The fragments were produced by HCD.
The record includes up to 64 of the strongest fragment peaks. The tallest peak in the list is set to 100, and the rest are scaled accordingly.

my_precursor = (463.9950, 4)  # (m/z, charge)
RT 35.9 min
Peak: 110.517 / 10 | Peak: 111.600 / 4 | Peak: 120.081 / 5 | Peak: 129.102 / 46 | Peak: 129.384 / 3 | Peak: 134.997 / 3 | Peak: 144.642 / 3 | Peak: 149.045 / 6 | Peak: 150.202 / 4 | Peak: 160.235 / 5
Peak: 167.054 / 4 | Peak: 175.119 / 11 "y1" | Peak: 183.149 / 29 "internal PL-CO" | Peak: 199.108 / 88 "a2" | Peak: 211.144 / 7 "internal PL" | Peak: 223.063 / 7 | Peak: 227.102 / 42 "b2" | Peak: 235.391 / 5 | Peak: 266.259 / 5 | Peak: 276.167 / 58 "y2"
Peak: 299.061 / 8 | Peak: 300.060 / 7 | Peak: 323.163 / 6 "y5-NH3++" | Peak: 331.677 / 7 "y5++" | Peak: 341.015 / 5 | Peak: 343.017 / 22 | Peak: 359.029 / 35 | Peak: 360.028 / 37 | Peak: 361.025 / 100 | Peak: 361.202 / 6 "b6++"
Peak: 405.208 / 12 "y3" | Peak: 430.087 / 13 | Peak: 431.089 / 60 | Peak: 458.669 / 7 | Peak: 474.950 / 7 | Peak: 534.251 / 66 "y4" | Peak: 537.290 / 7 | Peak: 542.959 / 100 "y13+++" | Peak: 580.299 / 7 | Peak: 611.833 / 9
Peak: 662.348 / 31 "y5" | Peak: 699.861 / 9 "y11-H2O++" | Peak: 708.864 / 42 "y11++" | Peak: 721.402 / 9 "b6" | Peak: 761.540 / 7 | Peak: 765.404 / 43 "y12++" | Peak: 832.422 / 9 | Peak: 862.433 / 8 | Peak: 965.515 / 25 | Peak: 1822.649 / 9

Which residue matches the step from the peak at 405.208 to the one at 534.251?
The spacing of 129.043 matches glutamate (E), whose residue mass is 129.043.

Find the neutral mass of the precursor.
Multiplying (m/z − 1.00728) by 4 gives a neutral mass of 1851.951 Da.

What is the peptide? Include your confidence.
PEPLQRPEMLKEETR [99%]

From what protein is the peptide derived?
CUE domain-containing protein 2 (CUEDC2, Q9H467), residues 111 to 125.

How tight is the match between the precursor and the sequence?
The m/z calculates to 463.9951, so the error is -0.2 ppm.